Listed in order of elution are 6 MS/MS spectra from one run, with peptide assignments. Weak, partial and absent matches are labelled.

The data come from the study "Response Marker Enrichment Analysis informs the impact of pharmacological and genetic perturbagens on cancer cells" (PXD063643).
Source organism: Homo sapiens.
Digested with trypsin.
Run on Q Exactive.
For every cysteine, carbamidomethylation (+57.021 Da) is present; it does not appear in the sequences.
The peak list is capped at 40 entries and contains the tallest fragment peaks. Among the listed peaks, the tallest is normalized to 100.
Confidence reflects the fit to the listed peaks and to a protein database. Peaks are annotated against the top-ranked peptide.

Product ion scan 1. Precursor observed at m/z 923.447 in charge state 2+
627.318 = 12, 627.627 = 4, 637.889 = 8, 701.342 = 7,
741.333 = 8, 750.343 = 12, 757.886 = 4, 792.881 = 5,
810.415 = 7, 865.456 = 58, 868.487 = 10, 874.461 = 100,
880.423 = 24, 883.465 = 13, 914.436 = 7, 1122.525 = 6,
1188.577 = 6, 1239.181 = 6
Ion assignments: 868.487 (y8) | 1122.525 (y10) | 627.318 (b6) | 750.343 (b14(2+)) | 880.423 (b9-98) | 701.342 (b14-98(2+)) | 741.333 (b14-18(2+)) | 757.886 (b15-98(2+)) | 874.461 (prec-98(2+)) | 914.436 (prec-18(2+))
Likeliest peptide: SANPTRPSS[+79.9663]PVTSHISK - leaning; else SANPTRPS[+79.9663]SPVTSHISK - doubtful
Observed mass: 1844.879 Da

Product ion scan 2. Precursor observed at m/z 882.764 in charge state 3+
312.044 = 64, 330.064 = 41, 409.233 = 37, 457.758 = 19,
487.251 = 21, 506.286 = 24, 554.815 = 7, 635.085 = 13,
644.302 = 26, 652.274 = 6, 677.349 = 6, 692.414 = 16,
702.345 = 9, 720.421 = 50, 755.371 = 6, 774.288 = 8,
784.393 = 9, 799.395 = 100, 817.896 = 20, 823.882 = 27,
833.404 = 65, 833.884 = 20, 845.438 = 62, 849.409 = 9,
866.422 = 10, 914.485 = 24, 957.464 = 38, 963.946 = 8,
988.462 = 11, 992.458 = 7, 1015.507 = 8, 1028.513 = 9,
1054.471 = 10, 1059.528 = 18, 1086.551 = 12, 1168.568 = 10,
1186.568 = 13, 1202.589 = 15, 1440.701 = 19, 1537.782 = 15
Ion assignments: 409.233 (y3) | 506.286 (y4) | 1059.528 (y9) | 963.946 (y17(2+)) | 1168.568 (y21(2+)) | 720.421 (b7) | 554.815 (b11(2+)) | 1440.701 (y13-98) | 817.896 (y15-98(2+)) | 866.422 (y16-98(2+))
Likeliest peptide: RPGAQPLPPPPPSQS[+79.9663]PEPTEPHPR - leaning; else RPGAQPLPPPPPS[+79.9663]QSPEPTEPHPR - doubtful
Observed mass: 2645.270 Da

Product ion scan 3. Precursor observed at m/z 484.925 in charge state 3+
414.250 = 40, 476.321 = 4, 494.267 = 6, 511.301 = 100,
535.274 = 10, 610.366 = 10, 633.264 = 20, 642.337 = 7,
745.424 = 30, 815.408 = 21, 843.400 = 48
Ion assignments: 414.250 (y4) | 511.301 (y5) | 610.366 (y6) | 633.264 (b5) | 843.400 (b7) | 494.267 (y5-17) | 745.424 (b7-98) | 815.408 (a7)
Likeliest peptide: KET[+79.9663]PPPLVPPAAR - fairly confident
Elemental formula: C63H106N17O20P
Observed mass: 1451.753 Da
Residues the ladder does not order: K1-P5, P6-L7, P10-R13

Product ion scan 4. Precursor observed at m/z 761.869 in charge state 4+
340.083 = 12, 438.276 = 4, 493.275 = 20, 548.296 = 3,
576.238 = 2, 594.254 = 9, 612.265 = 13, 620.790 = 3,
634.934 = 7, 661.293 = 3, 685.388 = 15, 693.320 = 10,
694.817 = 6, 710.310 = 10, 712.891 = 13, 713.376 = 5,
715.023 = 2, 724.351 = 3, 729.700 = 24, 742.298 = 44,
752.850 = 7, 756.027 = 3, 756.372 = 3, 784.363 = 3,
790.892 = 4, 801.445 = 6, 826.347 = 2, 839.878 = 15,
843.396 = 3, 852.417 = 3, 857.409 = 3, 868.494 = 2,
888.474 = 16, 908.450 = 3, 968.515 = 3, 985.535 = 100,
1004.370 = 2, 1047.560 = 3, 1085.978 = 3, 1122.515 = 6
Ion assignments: 801.445 (y7) | 888.474 (y8) | 985.535 (y9) | 493.275 (y9(2+)) | 1122.515 (b21(2+)) | 968.515 (y9-17) | 548.296 (y10-18(2+)) | 612.265 (b6-98)
Likeliest peptide: QTDPST[+79.9663]PQQESSKPLGGIQPSSQTIQPK - doubtful; else QTDPS[+79.9663]TPQQESSKPLGGIQPSSQTIQPK - doubtful; else QT[+79.9663]DPSTPQQESSKPLGGIQPSSQTIQPK - doubtful; else QTDPSTPQQESS[+79.9663]KPLGGIQPSSQTIQPK - doubtful
Observed mass: 3043.447 Da

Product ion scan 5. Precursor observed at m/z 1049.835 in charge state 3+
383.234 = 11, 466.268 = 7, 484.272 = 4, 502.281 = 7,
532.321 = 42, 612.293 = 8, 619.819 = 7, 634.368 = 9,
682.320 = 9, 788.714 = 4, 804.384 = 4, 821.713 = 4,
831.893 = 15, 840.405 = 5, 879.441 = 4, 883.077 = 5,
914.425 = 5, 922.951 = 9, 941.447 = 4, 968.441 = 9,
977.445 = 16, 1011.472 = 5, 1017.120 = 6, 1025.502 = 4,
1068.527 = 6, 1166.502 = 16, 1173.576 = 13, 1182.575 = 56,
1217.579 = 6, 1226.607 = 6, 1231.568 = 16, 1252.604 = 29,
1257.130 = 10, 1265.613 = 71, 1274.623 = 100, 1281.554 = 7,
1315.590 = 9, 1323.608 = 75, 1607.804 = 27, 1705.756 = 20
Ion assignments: 532.321 (y4) | 914.425 (y7) | 1166.502 (y9) | 1705.756 (y14) | 968.441 (y16(2+)) | 1231.568 (y21(2+)) | 1323.608 (y23(2+)) | 502.281 (b5) | 1068.527 (y9-98) | 1607.804 (y14-98) | 804.384 (y14-98(2+)) | 1182.575 (y21-98(2+)) | 1274.623 (y23-98(2+)) | 383.234 (b4-18) | 484.272 (b5-18)
Likeliest peptide: TVSLTPSPTTQVETPDLVDHDNTS[+79.9663]PLFR - leaning; else TVSLTPSPTTQVETPDLVDHDNT[+79.9663]SPLFR - doubtful
Observed mass: 3146.483 Da

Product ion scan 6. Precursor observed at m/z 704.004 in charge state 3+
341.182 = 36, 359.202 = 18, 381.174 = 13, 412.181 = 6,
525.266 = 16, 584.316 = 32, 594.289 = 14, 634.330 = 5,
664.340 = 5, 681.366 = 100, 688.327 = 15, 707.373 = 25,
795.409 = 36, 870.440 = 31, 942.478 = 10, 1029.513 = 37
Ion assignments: 359.202 (y3) | 584.316 (y5) | 681.366 (y6) | 341.182 (y6(2+)) | 795.409 (y7) | 942.478 (y8) | 1029.513 (y9) | 664.340 (y6-17) | 594.289 (b7-98) | 707.373 (b8-98) | 870.440 (b9-98) | 412.181 (int. PAGDA) | 525.266 (int. PAGDAL)
Likeliest peptide: S[+79.9663]LPAGDALYLSFNPPQPSR - confident
Elemental formula: C92H141N24O31P
Observed mass: 2108.990 Da
Residues the ladder does not order: S1-L10, P15-Q16, P17-R19